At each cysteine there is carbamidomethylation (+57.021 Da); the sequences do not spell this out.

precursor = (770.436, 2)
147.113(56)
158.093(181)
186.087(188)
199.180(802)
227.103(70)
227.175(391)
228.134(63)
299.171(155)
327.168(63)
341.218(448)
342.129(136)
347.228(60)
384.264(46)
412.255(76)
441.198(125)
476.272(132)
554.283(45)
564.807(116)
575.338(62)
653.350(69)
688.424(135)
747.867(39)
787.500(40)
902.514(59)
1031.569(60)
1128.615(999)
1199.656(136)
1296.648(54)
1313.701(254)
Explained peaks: y1+ 147.113, y3+ 347.228, y4+ 476.272, y5+ 575.338, y6+ 688.424, y7+ 787.500, y8+ 902.514, y9+ 1031.569, y10+ 1128.615, y10++ 564.807, y11+ 1199.656, y12+ 1313.701, b2+ 227.175, b3+ 341.218, b4+ 412.255, y12-NH3+ 1296.648, a2+ 199.180, a4+ 384.264, internal NA-CO 158.093, internal NA 186.087, internal PE 227.103, internal IN 228.134, internal INA 299.171, internal PED 342.129, internal PEDV 441.198, internal PEDVL 554.283, internal PEDVLV 653.350
Peptide: LINAPEDVLVESLK, probability 99%
Modifications: none
Monoisotopic mass: 1538.8556 Da
Backbone bonds with an ion: 11 of 13
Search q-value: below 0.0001
Source protein: phosphoenolpyruvate--glycerone phosphotransferase (dhaK, A0AAJ6AQX5)
Location: 4-17
Measured neutral mass: 1538.857 Da

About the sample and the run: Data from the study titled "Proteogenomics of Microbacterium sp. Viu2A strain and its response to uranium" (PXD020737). The analysed material came from Microbacterium sp. The sample: strain: Viu2A. The proteins had been digested by trypsin. Measured on Q Exactive HF.